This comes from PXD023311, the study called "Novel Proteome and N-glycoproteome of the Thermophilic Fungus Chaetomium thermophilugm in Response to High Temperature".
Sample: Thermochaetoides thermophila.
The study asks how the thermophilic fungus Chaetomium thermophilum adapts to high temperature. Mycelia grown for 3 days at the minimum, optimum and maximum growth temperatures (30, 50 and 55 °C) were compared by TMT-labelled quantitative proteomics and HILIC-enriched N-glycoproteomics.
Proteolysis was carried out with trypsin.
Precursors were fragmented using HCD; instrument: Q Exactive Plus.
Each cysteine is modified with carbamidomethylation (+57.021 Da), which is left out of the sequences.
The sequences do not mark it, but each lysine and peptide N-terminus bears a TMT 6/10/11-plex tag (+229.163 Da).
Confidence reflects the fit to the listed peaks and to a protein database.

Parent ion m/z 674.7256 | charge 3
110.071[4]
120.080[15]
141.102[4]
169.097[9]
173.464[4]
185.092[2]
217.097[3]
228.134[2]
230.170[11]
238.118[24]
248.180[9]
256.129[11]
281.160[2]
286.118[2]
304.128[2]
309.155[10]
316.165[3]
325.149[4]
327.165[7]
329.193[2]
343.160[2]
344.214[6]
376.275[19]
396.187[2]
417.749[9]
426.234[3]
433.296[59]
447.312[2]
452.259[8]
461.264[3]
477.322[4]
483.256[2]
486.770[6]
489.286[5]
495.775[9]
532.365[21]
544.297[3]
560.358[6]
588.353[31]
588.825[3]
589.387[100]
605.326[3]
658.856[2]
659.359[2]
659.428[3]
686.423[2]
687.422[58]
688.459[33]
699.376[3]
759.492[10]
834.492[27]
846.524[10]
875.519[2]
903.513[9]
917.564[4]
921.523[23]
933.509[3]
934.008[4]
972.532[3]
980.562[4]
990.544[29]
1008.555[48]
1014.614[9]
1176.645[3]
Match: GTTVVFSSPASAVGVGK
Reliability: 99%
Mods: only the fixed ones
Elemental formula: C85[13C]8H154N20[15N]2O27
Precursor error: -0.6 ppm
Share of listed intensity explained: 83%
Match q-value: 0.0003
Protein match: Uncharacterized protein (CTHT_0026870, G0S6U1)
Protein positions: 147-163
Order not fixed by the main ion series: G1-T3
Ion assignments: 120.080 imm. F, 141.102 PA-CO internal, 169.097 PA internal, 185.092 SP internal, 228.134 AVG internal, 230.170 cleaved tag, 238.118 SPA-H2O internal, 256.129 SPA internal, 327.165 PASA internal, 343.160 SSPA internal, 376.275 y1, 426.234 PASAV internal, 433.296 y2, 483.256 PASAVG internal, 489.286 b3, 532.365 y3, 560.358 a4, 588.353 b4, 589.387 y4, 659.428 a5, 687.422 b5, 688.459 y5, 759.492 y6, 834.492 b6, 846.524 y7, 903.513 b7-H2O, 917.564 y8, 921.523 b7, 980.562 a8, 990.544 b8-H2O, 1008.555 b8, 1014.614 y9, 1176.645 b10